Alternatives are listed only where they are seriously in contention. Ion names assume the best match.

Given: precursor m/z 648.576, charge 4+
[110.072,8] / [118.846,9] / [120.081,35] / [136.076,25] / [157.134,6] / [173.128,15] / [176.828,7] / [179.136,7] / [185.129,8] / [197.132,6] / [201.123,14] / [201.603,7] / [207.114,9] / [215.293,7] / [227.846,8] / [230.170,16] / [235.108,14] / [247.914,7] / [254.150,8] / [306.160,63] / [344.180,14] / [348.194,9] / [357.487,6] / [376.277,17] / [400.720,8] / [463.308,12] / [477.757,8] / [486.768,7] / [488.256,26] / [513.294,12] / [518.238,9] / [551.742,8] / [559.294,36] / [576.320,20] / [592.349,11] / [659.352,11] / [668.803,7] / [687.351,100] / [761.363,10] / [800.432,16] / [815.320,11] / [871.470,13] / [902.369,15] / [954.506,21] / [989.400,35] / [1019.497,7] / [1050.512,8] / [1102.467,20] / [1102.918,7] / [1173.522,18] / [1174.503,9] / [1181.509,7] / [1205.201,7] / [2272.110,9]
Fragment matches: 306.160: y(2) +MR | 518.238: y(4) +PD | 815.320: y(6) +HC[Carbamidomethyl] | 902.369: y(7) +S | 989.400: y(8) +S | 1102.467: y(9) +L | 551.742: y(9)++ | 1173.522: y(10) +A | 668.803: y(11)++ +Y | 488.256: b(2) +[TMT6plex]-EE | 559.294: b(3) +A | 687.351: b(4) +Q | 800.432: b(5) +L | 871.470: b(6) +A | 954.506: b(7)-H2O | 659.352: a(4) | 157.134: int LA-CO | 173.128: int TV-CO | 185.129: int LA | 201.123: int TV | 207.114: int AY-CO | 235.108: int AY | 348.194: int LAY | 110.072: imm(H) | 136.076: imm(Y) | 230.170: intact tag
Possible identities: {"[TMT6plex]-EEAQLATVLAYALSSHC[Carbamidomethyl]PDMR": "confident, 99%"}
Bond coverage: 13 of 20 | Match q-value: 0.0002 | Protein's organism: Homo sapiens | Observed mass: 2590.275 Da | Residues the ladder does not order: E1-E2, T7-A10, H16-C17, P18-D19, M20-R21

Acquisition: The sample comes from Homo sapiens. Recorded for this sample: material: vitreous humor. Proteins were proteolysed with trypsin. Instrument and fragmentation method: Orbitrap Exploris 480, HCD.